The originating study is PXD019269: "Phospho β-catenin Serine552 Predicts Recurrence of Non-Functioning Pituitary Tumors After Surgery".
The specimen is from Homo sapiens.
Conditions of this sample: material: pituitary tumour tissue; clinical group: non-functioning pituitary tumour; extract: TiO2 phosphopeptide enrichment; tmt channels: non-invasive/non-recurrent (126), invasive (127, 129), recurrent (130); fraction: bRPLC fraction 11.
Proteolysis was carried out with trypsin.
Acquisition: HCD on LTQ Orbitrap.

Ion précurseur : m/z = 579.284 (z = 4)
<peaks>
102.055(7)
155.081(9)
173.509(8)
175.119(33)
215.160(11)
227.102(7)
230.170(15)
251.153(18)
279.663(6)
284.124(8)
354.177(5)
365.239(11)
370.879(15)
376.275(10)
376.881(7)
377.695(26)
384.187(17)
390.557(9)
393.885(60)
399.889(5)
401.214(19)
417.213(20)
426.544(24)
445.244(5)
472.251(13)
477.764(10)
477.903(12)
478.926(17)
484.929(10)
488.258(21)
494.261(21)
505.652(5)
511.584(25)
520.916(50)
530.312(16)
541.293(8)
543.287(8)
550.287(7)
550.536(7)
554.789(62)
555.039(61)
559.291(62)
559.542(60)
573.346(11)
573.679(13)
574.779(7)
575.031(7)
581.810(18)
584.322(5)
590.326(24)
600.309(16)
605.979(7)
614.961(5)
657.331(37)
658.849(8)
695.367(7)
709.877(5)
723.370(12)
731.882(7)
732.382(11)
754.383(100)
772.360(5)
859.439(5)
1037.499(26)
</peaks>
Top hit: [TMT6plex]-RDGPGLERS[Phospho]PGEPGGAAPER [high, 99%]
Modifications: a TMT 6/10/11-plex tag on the N-terminus and phosphorylation on S9
Molecular formula: C90[13C]4H154N30[15N]O35P
Cleavages seen: 13 of 19
Protein's organism: Homo sapiens
Neutral mass: 2313.107 Da
Residues the ladder does not order: R1-D2, P4-E7, P10-G11, P18-E19
Ion assignments: 102.055: imm. E; 155.081: internal-GP; 175.119: y1; 227.102: internal-EP; 230.170: intact tag; 251.153: b2++; 279.663: b3++; 284.124: internal-PGE; 354.177: internal-PGGAA; 370.879: b8+++; 377.695: y8++; 384.187: y3-NH3; 401.214: y3; 426.544: b9+++; 472.251: y4; 477.764: b7++; 477.903: b11+++; 520.916: b12+++; 541.293: b3-NH3; 543.287: y5; 554.789: precursor-H3PO4++++; 555.039: precursor-H3PO4++++ isotope; 574.779: precursor-H2O++++; 575.031: precursor-NH3++++; 590.326: b9-H3PO4++; 600.309: y6; 614.961: b16+++; 657.331: y7; 695.367: b5-NH3; 731.882: b12-H3PO4++; 732.382: b12-H3PO4++ isotope; 754.383: y8; 772.360: b12-NH3++; 1037.499: y11